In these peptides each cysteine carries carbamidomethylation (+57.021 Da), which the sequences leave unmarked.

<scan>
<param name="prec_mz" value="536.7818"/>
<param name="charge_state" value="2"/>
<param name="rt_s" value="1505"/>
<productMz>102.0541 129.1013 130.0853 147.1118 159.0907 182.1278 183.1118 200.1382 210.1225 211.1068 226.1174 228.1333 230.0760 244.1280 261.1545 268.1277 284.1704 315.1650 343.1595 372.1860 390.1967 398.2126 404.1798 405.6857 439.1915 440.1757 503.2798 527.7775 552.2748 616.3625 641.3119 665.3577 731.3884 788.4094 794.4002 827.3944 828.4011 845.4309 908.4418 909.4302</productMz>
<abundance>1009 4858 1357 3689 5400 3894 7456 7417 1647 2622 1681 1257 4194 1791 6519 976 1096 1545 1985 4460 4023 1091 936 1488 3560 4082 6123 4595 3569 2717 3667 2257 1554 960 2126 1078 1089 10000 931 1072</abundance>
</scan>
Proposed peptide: QVGGDIIENK
ID confidence: very strong
Calculated monoisotopic mass: 1071.5560 Da; Bonds covered: 8 of 9; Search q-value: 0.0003; Protein: Polyprenyl synthetase (Fjoh_1263, A5FKH2); Species: Flavobacterium johnsoniae; Neutral mass: 1071.549 Da
Peak labels:
y(1): 147.1118
y(2): 261.1545
y(3): 390.1967
y(4): 503.2798
y(5): 616.3625
y(6): 731.3884
y(7): 788.4094
y(8): 845.4309
b(2): 228.1333
y(1)-H2O: 129.1013
y(1)-NH3: 130.0853
y(2)-NH3: 244.1280
y(3)-H2O: 372.1860
y(8)-NH3: 828.4011
b(2)-H2O: 210.1225
b(2)-NH3: 211.1068
b(3)-NH3: 268.1277
b(5)-H2O: 439.1915
b(5)-NH3: 440.1757
b(6)-H2O: 552.2748
b(7)-H2O: 665.3577
b(8)-H2O: 794.4002
b(9)-H2O: 908.4418
b(9)-NH3: 909.4302
a(2): 200.1382
prec-H2O++: 527.7775
internal GGD: 230.0760
internal GGDI: 343.1595
imm(E): 102.0541

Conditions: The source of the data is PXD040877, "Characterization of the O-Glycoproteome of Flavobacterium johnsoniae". Sample: Flavobacterium johnsoniae UW101. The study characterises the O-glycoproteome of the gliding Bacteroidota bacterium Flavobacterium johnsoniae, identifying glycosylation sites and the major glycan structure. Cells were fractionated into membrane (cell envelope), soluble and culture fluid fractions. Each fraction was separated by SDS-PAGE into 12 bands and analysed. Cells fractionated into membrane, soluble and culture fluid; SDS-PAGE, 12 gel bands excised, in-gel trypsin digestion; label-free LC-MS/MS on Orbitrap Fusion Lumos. The sample: strain: UW101; material: soluble fraction; extract: SDS-PAGE gel bands, trypsin digest. Digestion protease: trypsin. Recorded on Orbitrap Fusion Lumos.